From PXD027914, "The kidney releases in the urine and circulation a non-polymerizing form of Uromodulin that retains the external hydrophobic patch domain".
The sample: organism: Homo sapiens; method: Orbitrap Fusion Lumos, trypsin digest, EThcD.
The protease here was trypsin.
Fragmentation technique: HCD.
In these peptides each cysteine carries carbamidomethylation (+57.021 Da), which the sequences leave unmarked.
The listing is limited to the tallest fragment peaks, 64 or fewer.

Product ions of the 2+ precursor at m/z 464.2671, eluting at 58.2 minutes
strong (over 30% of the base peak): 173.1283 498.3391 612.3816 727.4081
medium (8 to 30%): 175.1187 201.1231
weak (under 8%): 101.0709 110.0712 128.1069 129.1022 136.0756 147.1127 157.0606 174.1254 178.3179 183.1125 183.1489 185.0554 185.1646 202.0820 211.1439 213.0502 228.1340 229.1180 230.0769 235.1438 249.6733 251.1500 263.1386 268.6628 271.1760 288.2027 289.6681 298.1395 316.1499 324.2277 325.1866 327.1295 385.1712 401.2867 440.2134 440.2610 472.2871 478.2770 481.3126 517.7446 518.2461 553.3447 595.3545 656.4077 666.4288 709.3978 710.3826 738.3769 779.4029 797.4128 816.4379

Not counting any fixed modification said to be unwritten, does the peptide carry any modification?
No, none.

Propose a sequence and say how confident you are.
1. SLDNPLLR	99%

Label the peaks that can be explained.
  175.1187 y1
  288.2027 y2
  401.2867 y3
  498.3391 y4
  249.6733 y4(2+)
  612.3816 y5
  727.4081 y6
  201.1231 b2
  316.1499 b3
  271.1760 y2-NH3
  481.3126 y4-NH3
  595.3545 y5-NH3
  709.3978 y6-H2O
  710.3826 y6-NH3
  183.1125 b2-H2O
  298.1395 b3-H2O
  173.1283 a2
  183.1489 int PL-CO
  202.0820 int DN-CO
  211.1439 int PL
  229.1180 int LD
  230.0769 int DN
  324.2277 int PLL
  325.1866 int NPL
  327.1295 int DNP
  440.2134 int LDNP

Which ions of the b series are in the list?
b2 and b3.

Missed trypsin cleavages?
The peptide contains none.